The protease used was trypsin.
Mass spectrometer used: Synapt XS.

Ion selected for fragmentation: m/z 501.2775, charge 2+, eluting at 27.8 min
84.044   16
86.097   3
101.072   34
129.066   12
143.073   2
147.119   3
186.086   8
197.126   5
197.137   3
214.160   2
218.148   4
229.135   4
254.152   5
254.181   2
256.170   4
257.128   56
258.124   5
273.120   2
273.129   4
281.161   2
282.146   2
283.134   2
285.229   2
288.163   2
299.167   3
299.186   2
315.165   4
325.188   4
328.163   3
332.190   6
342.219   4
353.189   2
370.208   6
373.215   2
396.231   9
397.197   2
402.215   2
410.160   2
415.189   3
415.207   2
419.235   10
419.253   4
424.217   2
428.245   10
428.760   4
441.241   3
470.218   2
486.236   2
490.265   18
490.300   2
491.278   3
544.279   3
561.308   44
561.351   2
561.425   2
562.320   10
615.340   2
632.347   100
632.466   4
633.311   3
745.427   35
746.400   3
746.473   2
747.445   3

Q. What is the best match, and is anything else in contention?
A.
1. AGQIAAASNAK [0.99]

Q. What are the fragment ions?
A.
mz,ion
218.148,y2
332.190,y3
490.265,y5
561.308,y6
632.347,y7
745.427,y8
373.215,y8 2+
129.066,b2
257.128,b3
370.208,b4
441.241,b5
315.165,y3-NH3
544.279,y6-NH3
428.245,y9-H2O 2+
424.217,b5-NH3
101.072,a2
186.086,internal GQ
273.120,internal ASN
84.044,imm. Q-NH3
86.097,imm. L/I

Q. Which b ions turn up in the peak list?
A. b2, b3, b4 and b5.

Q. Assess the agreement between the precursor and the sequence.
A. The calculated m/z equals 501.2724; accordingly, the error equals +10.3 ppm.

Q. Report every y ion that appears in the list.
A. y2, y3, y5, y6, y7 and y8.